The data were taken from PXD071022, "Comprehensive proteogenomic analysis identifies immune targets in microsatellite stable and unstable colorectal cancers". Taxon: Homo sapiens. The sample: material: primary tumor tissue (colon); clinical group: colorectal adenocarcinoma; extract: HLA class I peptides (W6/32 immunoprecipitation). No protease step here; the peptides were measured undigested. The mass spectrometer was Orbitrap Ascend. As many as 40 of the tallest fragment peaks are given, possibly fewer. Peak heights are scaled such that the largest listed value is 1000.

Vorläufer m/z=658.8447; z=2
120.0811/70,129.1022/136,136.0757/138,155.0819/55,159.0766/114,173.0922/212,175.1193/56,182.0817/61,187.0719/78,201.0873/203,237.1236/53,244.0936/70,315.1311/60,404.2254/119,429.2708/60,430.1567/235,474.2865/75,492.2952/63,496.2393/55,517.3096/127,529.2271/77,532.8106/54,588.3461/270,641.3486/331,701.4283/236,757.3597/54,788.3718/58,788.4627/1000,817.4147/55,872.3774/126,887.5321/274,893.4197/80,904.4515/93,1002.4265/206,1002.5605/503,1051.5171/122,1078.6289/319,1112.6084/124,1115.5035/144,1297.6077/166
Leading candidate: DAQDVSLALTQR
ID confidence: 99%
Alternative assignments: none
PTMs: none; Precursor error: +1.3 ppm; Bond coverage: 9 of 11; Residues the ladder does not order: D1-A2, T10-Q11
Annotated peaks: 159.0766 a2+ | 175.1193 y1+ | 187.0719 b2+ | 244.0936 int QD | 315.1311 b3+ | 404.2254 y3+ | 430.1567 b4+ | 517.3096 y4+ | 529.2271 b5+ | 588.3461 y5+ | 701.4283 y6+ | 788.4627 y7+ | 887.5321 y8+ | 1002.5605 y9+ | 1112.6084 y10-H2O+